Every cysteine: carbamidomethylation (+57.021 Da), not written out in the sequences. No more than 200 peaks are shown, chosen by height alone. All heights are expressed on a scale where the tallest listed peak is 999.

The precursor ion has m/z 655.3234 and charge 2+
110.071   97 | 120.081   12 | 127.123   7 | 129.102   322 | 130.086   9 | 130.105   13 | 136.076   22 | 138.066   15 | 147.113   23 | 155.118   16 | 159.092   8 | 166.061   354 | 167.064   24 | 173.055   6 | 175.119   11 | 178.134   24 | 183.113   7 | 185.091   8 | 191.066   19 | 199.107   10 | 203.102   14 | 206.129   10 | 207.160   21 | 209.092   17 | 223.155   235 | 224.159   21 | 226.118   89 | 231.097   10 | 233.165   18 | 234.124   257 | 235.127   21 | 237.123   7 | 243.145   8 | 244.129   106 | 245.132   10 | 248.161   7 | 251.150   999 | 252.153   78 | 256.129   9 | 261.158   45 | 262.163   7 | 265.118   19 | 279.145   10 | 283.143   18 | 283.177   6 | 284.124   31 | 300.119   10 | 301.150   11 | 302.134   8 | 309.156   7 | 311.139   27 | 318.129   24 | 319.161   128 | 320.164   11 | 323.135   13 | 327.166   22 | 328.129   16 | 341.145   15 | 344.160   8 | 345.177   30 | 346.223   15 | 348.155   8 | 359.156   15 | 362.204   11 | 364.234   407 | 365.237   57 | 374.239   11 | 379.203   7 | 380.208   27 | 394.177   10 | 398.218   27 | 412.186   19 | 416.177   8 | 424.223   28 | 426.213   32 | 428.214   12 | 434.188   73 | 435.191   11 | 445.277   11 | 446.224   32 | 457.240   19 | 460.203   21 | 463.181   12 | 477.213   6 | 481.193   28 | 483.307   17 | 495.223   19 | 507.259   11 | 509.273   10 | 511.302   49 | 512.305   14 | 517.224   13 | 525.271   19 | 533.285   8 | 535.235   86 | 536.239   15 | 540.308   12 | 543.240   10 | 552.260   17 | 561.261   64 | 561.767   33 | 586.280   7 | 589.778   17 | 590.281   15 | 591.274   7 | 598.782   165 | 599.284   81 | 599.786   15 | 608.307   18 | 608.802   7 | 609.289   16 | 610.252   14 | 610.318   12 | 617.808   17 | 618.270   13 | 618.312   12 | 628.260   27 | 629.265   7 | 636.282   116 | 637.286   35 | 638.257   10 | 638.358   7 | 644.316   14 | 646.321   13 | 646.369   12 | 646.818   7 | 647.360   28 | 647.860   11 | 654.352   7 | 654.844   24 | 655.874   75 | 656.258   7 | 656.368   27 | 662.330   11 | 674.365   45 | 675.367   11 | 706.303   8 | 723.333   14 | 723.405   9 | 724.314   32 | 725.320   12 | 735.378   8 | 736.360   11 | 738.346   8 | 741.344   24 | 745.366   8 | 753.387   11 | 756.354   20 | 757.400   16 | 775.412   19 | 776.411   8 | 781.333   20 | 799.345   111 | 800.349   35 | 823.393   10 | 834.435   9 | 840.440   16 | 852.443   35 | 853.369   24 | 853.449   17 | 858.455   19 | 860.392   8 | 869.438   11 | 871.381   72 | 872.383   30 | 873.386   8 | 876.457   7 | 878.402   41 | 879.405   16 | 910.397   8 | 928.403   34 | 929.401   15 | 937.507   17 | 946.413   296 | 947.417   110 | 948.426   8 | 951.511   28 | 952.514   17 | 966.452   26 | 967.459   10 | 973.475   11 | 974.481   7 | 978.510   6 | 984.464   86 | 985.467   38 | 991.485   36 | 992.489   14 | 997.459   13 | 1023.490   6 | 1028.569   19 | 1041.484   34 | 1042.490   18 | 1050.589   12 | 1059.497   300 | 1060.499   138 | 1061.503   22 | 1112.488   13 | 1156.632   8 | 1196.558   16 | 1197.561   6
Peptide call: IHIFYTTDKDG (very high)
Bond coverage: 10 of 10
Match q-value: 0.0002
Observed mass: 1308.632 Da
Peptide ends: one end was not made by the enzyme
Fragment matches:
| m/z | ion |
|---|---|
| 191.066 | y2 +DG |
| 319.161 | y3 +K |
| 434.188 | y4 +D |
| 535.235 | y5 +T |
| 636.282 | y6 +T |
| 799.345 | y7 +Y |
| 946.413 | y8 +F |
| 1059.497 | y9 +I |
| 1196.558 | y10 +H |
| 598.782 | y10^2 |
| 251.150 | b2 +IH |
| 364.234 | b3 +I |
| 511.302 | b4 +F |
| 674.365 | b5 +Y |
| 775.412 | b6 +T |
| 876.457 | b7 +T |
| 991.485 | b8 +D |
| 617.808 | b10^2 +KD |
| 173.055 | y2-H2O |
| 301.150 | y3-H2O |
| 302.134 | y3-NH3 |
| 416.177 | y4-H2O |
| 517.224 | y5-H2O |
| 618.270 | y6-H2O |
| 781.333 | y7-H2O |
| 928.403 | y8-H2O |
| 1041.484 | y9-H2O |
| 589.778 | y10-H2O^2 |
| 346.223 | b3-H2O |
| 757.400 | b6-H2O |
| 379.203 | b6-H2O^2 |
| 858.455 | b7-H2O |
| 973.475 | b8-H2O |
| 609.289 | b10-NH3^2 |
| 223.155 | a2 |
| 483.307 | a4 |
| 646.369 | a5 |
| 646.321 | precursor-H2O^2 |
| 185.091 | int TT-H2O |
| 203.102 | int TT |
| 233.165 | int IF-CO |
| 237.123 | int YT-CO |
| 244.129 | int DK |
| 261.158 | int IF |
| 265.118 | int YT |
| 283.143 | int FY-CO |
| 300.119 | int TTD-H2O |
| 311.139 | int FY |
| 318.129 | int TTD |
| 327.166 | int TDK-H2O |
| 345.177 | int TDK |
| 359.156 | int DKD |
| 394.177 | int FYT-H2O |
| 398.218 | int HIF |
| 412.186 | int FYT |
| 424.223 | int IFY |
| 446.224 | int TTDK |
| 460.203 | int TDKD |
| 481.193 | int YTTD |
| 525.271 | int IFYT |
| 110.071 | imm. H |
| 120.081 | imm. F |
| 136.076 | imm. Y |
| 224.159 | a2 isotope |
| 245.132 | int DK isotope |
| 252.153 | b2 isotope |
| 262.163 | int IF isotope |
| 320.164 | y3 isotope |
| 365.237 | b3 isotope |
| 435.191 | y4 isotope |
| 512.305 | b4 isotope |
| 536.239 | y5 isotope |
| 590.281 | y10-H2O^2 isotope |
| 599.284 | y10^2 isotope |
| 599.786 | y10^2 2nd isotope |
| 618.312 | b10^2 isotope |
| 637.286 | y6 isotope |
| 646.818 | precursor-H2O^2 isotope |
| 675.367 | b5 isotope |
| 776.411 | b6 isotope |
| 800.349 | y7 isotope |
| 929.401 | y8-H2O isotope |
| 947.417 | y8 isotope |
| 948.426 | y8 2nd isotope |
| 974.481 | b8-H2O isotope |
| 992.489 | b8 isotope |
| 1042.490 | y9-H2O isotope |
| 1060.499 | y9 isotope |
| 1061.503 | y9 2nd isotope |
| 1197.561 | y10 isotope |

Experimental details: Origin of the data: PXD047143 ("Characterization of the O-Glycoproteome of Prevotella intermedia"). Sample source (organism): Prevotella intermedia ATCC 25611 = DSM 20706. Sample details: strain: ATCC 25611. Proteins were cut into peptides with trypsin. Tandem mass spectra were obtained on Orbitrap Fusion Lumos.